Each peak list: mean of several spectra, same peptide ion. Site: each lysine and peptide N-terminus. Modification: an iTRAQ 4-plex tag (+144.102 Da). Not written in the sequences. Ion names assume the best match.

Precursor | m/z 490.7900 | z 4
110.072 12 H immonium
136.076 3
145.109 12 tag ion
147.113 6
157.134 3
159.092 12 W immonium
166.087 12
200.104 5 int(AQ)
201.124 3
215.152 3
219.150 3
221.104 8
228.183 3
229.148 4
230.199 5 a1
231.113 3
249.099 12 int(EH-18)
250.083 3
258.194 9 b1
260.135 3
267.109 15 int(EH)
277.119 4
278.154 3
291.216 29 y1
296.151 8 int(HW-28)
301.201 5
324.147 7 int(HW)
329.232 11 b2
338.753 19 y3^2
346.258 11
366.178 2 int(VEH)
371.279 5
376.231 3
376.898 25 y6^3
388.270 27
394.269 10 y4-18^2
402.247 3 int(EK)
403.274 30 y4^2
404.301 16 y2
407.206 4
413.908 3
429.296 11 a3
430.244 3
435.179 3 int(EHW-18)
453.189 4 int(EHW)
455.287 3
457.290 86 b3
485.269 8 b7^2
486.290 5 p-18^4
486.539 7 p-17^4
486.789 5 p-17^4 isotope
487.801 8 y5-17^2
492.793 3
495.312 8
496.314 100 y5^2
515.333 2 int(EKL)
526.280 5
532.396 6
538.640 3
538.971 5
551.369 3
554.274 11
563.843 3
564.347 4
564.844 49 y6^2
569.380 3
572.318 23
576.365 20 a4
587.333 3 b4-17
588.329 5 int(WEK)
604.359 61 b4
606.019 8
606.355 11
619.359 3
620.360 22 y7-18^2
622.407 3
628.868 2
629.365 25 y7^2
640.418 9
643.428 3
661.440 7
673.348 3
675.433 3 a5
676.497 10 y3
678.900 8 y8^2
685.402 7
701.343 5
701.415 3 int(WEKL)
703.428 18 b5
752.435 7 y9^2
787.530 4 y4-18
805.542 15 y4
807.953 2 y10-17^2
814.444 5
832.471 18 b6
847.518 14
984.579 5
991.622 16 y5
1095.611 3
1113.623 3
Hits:
#1 LAQFVEHWEKLK (near certain, 99%)
Modified residues: only the fixed ones | Monoisotopic mass: 1959.1307 Da | Matched intensity: 72% | Bond coverage: 11 of 11 | Order not shown by the fragments: none

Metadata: Sample species: Plasmodium falciparum. Dissociation method: HCD.